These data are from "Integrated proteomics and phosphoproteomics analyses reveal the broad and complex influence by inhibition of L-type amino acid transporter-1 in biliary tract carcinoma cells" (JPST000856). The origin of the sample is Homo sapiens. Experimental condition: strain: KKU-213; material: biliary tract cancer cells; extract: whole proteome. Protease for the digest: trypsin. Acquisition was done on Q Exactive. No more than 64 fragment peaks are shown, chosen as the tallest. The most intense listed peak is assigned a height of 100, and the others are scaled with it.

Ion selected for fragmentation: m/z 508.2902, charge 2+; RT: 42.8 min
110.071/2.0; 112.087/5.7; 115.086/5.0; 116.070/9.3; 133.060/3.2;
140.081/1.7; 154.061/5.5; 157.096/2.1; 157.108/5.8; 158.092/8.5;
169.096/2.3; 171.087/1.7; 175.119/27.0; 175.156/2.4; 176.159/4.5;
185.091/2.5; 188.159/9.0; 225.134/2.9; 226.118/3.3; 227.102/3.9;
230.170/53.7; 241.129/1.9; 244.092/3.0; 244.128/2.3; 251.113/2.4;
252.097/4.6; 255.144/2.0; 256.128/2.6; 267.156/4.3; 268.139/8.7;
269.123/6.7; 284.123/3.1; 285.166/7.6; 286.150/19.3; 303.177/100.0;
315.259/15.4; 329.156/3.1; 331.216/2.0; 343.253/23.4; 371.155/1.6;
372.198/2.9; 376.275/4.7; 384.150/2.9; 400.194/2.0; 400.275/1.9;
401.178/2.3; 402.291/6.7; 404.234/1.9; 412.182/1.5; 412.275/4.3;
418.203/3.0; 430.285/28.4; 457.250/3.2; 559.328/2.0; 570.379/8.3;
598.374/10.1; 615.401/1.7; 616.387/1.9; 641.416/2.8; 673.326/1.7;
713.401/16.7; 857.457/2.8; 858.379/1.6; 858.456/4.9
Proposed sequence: (tmt)-LSPAN(deam)QR
Probability correct: 99%
Formula: C40[13C]4H75N12[15N]O14 | Theoretical neutral mass: 1014.5661 Da | Share of listed intensity explained: 74% | Organism: Homo sapiens | Order not shown by the fragments: P3-A4
Annotation: 175.119 (y1), 303.177 (y2), 418.203 (y3), 673.326 (y6), 343.253 (b1), 430.285 (b2), 598.374 (b4), 713.401 (b5), 157.108 (y1-H2O), 158.092 (y1-NH3), 285.166 (y2-H2O), 286.150 (y2-NH3), 400.194 (y3-H2O), 401.178 (y3-NH3), 412.275 (b2-H2O), 315.259 (a1), 402.291 (a2), 570.379 (a4), 157.096 (internal SP-CO), 169.096 (internal PA), 185.091 (internal SP), 244.092 (internal N(deam)Q), 256.128 (internal SPA), 284.123 (internal PAN(deam)), 371.155 (internal SPAN(deam)), 412.182 (internal PAN(deam)Q), 112.087 (immonium R-NH3), 230.170 (cleaved tag)